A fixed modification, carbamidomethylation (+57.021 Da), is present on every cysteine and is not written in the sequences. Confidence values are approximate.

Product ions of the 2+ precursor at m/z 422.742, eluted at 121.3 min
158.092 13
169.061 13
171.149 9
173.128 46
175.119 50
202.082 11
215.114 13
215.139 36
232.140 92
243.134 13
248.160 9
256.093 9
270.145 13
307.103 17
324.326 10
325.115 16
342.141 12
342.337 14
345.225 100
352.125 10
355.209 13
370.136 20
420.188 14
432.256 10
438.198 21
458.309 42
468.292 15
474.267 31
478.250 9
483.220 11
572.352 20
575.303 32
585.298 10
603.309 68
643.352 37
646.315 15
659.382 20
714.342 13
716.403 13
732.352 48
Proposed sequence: VGIPTETK, 90%
Modifications: none
Chemical formula: C37H65N9O13
Source protein: Alanine dehydrogenase (ald, P9WQB1)
Fragment annotation:
m/z 248.160: y2
m/z 478.250: y4
m/z 575.303: y5
Likely also present: EGSNIIGR (2+, m/z 423.23): y1 175.119, y2 232.140, y3 345.225, y4 458.309, y5 572.352, y6 659.382, y7 716.403

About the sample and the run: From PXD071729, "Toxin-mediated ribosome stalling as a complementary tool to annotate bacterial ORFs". The sample was prepared from Mycobacterium tuberculosis H37Rv. The digesting enzyme was trypsin. The peptides were measured on Orbitrap Eclipse.